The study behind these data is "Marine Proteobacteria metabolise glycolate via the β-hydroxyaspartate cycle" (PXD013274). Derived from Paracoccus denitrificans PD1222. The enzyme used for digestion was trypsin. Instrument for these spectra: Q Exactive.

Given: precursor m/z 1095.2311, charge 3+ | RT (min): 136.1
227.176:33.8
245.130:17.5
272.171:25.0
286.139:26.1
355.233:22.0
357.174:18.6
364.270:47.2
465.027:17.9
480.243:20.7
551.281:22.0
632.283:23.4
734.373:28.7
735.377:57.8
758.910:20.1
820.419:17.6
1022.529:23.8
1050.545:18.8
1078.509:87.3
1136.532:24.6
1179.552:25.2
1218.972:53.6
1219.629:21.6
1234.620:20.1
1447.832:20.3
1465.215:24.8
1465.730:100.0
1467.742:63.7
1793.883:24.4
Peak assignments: 480.243 y4 | 551.281 y5 | 1078.509 y10 | 1179.552 y11 | 1793.883 y16 | 1234.620 y22^2+ | 1465.215 y26^2+ | 227.176 b2 | 355.233 b3 | 632.283 int PFGC(+57.02)GI
Top candidate: LLQPFGC(+57.02)GILIYDPFKELTPEETAAGFEK (confidence 90%)
Formula: C153H231N33O45S
Mass error: +5.8 ppm
Explained intensity: 34%
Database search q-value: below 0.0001
From protein: D-isomer specific 2-hydroxyacid dehydrogenase, NAD-binding protein (Pden_4597, A1BAW6)
Residues: 192-220
Species: Paracoccus denitrificans
Order taken from the database: P4-C7, G8-D13, P14-L18, P20-A24, G26-K29